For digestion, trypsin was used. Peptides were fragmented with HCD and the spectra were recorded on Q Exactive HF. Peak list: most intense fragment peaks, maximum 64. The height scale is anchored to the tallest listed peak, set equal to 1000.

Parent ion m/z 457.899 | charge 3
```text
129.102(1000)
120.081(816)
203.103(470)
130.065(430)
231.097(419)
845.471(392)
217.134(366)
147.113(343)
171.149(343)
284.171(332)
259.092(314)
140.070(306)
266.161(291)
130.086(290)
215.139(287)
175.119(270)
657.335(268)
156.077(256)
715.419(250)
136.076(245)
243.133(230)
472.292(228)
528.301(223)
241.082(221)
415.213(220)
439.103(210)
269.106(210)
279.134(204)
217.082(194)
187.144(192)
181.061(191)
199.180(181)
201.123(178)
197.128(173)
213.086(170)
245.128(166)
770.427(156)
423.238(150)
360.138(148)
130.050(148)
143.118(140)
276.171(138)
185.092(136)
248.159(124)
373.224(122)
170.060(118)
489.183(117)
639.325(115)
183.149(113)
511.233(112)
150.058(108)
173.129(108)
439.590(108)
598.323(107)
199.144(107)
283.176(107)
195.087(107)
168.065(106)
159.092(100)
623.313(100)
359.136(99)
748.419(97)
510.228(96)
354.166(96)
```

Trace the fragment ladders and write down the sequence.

The precursor appears at m/z 457.899 with charge 3+; its neutral mass is 1370.675 Da.

y ladder as read from the C-terminus, with water plus a proton (19.018) as the base:
y1 147.113: +128.095 = K
y2 284.171: +137.058 = H
y3 415.213: +131.042 = M
y4 528.301: +113.088 = L/I
y5 657.335: +129.034 = E
y6 770.427: +113.092 = L/I
Step from the last y ion to MH+: 601.26 = a gap (residues unknown)

b ladder from the N-terminus, baseline proton = 1.007:
b2 231.097: +230.090 = perhaps E + T, or M + V (order unknown)
b3 360.138: +129.041 = E
b4 489.183: +129.045 = E

The complement of y 770.427 lies 113.08 from b 489.183: L/I

Combined: <230.090>EELLELMHK. These steps give only the mass of each gap. Each L may be isoleucine.

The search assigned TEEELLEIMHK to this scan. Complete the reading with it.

230.090 = TE (calculated 230.090)
Peptide mass: 1370.675 Da (calculated).

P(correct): 0.99
Interpreted peaks: 129.10 y1-H2O, 130.09 y1-NH3, 147.11 y1, 203.10 a2, 213.09 b2-H2O, 231.10 b2, 266.16 y2-H2O, 284.17 y2, 360.14 b3, 415.21 y3, 489.18 b4, 511.23 EIMH internal, 528.30 y4, 639.33 y5-H2O, 657.34 y5, 770.43 y6